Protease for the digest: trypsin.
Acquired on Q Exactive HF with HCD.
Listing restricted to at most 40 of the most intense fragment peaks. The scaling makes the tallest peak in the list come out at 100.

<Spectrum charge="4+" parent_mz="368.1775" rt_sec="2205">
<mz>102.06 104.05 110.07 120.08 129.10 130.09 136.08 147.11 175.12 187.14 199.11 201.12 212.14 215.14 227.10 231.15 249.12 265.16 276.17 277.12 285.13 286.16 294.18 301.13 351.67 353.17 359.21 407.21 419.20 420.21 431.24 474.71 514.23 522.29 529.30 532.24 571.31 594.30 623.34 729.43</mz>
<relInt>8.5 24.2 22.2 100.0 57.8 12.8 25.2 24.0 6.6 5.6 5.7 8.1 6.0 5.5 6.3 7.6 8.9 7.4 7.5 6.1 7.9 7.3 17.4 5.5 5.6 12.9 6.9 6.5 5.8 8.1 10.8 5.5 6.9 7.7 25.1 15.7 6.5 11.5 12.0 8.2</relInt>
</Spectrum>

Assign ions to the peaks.
y1+ (147.11) | y2+ (294.18) | y3+ (431.24) | y4+ (594.30) | y6++ (419.20) | y8++ (532.24) | b3+ (407.21) | y1-H2O+ (129.10) | y1-NH3+ (130.09) | y2-H2O+ (276.17) | y5-NH3++ (353.17) | y7-H2O++ (474.71) | PE-CO internal (199.11) | PE internal (227.10) | HF internal (285.13) | YH internal (301.13) | imm E (102.06) | imm M (104.05) | imm H (110.07) | imm F (120.08) | imm Y (136.08)

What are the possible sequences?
{"MKFPEDQYHFK": "99%"}

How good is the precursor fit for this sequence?
With a calculated m/z of 368.1775, the error comes to 0.0 ppm.